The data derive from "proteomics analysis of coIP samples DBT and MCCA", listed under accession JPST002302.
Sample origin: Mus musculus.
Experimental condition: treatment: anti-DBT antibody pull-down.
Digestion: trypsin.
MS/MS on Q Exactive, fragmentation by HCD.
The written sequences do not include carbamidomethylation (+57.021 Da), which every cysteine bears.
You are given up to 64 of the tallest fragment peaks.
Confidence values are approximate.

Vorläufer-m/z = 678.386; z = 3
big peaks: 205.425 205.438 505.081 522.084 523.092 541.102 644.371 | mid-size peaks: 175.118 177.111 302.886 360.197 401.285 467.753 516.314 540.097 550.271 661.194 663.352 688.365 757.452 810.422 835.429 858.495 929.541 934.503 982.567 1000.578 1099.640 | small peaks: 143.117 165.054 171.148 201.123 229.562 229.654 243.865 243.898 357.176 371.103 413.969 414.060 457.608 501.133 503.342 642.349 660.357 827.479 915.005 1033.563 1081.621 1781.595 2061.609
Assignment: [Delta:H(2)C(2)]-LKQEYFVVAATLQDIIR
Probability correct: 75%
Assignments: 175.118: y_1, 357.176: internal LQD, 401.285: y_3, 467.753: b_7^2, 516.314: y_4, 644.371: y_5, 688.365: b_5, 757.452: y_6, 835.429: b_6, 858.495: y_7, 929.541: y_8, 934.503: b_7, 982.567: y_9-H2O, 1000.578: y_9, 1033.563: b_8, 1081.621: y_10-H2O, 1099.640: y_10